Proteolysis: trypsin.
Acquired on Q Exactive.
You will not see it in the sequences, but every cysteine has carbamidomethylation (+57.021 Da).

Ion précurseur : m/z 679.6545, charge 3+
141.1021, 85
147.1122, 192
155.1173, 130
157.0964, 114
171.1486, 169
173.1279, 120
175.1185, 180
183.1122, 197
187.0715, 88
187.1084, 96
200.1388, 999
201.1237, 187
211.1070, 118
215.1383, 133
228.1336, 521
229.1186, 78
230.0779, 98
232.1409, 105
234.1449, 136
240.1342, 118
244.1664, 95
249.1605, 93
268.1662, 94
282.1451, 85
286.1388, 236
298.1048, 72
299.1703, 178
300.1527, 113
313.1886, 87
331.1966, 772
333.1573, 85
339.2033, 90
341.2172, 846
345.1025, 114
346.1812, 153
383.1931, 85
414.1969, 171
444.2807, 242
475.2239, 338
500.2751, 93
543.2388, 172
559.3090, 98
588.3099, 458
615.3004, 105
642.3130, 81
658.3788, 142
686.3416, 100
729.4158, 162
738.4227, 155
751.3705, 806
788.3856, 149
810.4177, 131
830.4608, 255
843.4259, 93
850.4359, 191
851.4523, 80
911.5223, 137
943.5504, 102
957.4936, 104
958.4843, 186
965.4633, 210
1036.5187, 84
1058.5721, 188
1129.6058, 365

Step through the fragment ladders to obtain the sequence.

The precursor ion (m/z 679.6545, charge 3+) has a neutral mass of 2035.942 Da.

y series (read from the C-terminus; start 19.018, water plus a proton):
y1 175.1185: +156.1007 = R
y2 232.1409: +57.0224 = G
y3 346.1812: +114.0403 = N
y4 475.2239: +129.0427 = E
y5 588.3099: +113.0860 = L/I
y6 751.3705: +163.0606 = Y
y7 850.4359: +99.0654 = V
y8 965.4633: +115.0274 = D
y9 1036.5187: +71.0554 = A
Interval from the last y ion to the full peptide (MH+): 1000.43 = an unassigned stretch

b series read N-terminus first; origin at a proton (1.007):
b? 313.1886: +312.1813 = an unassigned stretch
b? 543.2388: +230.0502 = tentatively D + D
b? 642.3130: +99.0742 = V

Joining the ladders at b 642.3130 and y 1036.5187: 359.12 = an unassigned stretch

Reading, N- to C-terminus: [312.1813][230.0502]V[359.12]ADVYLENGR (unresolved stretches are given as masses). L is written for L/I.

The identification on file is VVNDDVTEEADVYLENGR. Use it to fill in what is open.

- VVN: calculated 312.180, observed 312.1813
- DD: calculated 230.054, observed 230.0502
- TEE: calculated 359.133, observed 359.12
Its calculated mass is 2035.933 Da, and the precursor gives 2035.942.

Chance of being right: 99%
Annotation:
* 171.1486 = a2
* 175.1185 = y1
* 232.1409 = y2
* 286.1388 = internal ADV
* 313.1886 = b3
* 345.1025 = internal NDD
* 346.1812 = y3
* 475.2239 = y4
* 543.2388 = b5
* 588.3099 = y5
* 642.3130 = b6
* 751.3705 = y6
* 850.4359 = y7
* 965.4633 = y8
* 1036.5187 = y9
Likely also present: NLADLTAVDIPSK/2 at m/z 678.87, with y1 147.1122, b2 228.1336, y2 234.1449, b3 299.1703, y3 331.1966, b4 414.1969, y4 444.2807, y5 559.3090, y6 658.3788, y7 729.4158, y8 830.4608, y10 1058.5721, y11 1129.6058